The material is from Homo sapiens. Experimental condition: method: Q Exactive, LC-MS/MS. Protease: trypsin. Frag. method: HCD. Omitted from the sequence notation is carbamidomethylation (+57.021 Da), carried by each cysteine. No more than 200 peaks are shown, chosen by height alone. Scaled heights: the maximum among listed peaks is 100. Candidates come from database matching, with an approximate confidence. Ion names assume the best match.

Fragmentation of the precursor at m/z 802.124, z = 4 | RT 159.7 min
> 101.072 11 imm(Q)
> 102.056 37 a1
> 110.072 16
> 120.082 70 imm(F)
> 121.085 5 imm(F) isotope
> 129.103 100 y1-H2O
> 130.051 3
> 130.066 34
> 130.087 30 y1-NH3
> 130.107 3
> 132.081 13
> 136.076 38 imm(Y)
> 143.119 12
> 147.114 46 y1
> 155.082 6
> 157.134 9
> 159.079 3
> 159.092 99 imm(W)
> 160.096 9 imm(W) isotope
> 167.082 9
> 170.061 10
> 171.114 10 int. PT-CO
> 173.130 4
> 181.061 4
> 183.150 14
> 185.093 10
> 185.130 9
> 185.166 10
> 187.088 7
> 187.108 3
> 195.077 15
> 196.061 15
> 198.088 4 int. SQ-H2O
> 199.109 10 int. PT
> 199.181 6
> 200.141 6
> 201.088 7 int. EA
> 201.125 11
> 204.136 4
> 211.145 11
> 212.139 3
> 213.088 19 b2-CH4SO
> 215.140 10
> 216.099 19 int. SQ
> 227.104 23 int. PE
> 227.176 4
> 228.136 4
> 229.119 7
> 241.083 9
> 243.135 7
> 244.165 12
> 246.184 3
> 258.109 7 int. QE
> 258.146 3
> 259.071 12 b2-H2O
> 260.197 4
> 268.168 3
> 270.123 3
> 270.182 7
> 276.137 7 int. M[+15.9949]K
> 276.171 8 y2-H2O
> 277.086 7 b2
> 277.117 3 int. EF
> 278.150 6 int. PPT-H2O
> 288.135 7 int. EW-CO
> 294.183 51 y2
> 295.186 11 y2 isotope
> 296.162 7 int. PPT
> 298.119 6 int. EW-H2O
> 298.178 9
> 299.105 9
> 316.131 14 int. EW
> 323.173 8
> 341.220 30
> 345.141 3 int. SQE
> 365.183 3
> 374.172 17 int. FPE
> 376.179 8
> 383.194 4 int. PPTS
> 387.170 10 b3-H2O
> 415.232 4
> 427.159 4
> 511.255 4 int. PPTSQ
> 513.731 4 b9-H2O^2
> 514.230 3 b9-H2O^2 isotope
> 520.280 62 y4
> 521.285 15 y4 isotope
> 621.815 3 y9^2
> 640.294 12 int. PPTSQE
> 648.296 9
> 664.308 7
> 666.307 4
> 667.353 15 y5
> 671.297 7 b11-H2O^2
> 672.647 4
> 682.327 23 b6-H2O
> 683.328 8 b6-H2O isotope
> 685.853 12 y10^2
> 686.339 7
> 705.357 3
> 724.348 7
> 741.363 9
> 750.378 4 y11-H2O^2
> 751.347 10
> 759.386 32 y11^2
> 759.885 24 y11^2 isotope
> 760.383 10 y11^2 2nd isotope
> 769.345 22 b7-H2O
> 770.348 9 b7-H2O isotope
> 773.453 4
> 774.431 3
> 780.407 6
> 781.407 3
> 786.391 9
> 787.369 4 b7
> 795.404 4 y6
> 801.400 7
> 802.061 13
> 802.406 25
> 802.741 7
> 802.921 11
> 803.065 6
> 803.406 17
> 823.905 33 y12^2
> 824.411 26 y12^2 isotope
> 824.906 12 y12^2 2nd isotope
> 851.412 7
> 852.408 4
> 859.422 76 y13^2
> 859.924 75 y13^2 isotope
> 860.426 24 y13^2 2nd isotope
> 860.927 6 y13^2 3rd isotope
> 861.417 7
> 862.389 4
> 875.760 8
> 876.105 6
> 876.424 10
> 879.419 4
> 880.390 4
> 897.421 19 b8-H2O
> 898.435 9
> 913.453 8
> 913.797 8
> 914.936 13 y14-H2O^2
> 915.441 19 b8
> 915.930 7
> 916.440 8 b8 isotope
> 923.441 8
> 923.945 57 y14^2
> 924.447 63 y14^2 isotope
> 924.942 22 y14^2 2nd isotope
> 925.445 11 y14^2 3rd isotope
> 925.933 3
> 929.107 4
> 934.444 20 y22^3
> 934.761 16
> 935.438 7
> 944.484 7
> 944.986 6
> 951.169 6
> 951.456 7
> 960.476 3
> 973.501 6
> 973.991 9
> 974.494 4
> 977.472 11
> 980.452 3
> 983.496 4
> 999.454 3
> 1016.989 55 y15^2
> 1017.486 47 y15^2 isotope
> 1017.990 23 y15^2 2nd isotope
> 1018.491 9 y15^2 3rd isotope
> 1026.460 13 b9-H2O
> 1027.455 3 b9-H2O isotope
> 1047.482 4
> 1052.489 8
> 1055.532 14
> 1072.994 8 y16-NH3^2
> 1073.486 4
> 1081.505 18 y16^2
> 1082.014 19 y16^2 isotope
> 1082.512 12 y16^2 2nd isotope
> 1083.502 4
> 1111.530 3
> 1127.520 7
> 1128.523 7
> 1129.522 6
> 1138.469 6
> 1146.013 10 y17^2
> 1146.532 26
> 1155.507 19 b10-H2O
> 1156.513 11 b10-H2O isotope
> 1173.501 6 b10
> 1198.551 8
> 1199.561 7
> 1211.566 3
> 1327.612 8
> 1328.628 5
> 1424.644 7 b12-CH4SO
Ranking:
  EM[+15.9949]KPPTSQEEWEAEFQRYQQFPEFK: 0.99
Modifications: oxidation on M2
Chemical formula: C145H205N35O46S
Protein: Heme A synthase COX15 (COX15, Q7KZN9)
Precursor neutral mass: 3204.467 Da
Stretches of unproven order: E1-M2, P4-S7, R17-Q19, P22-E23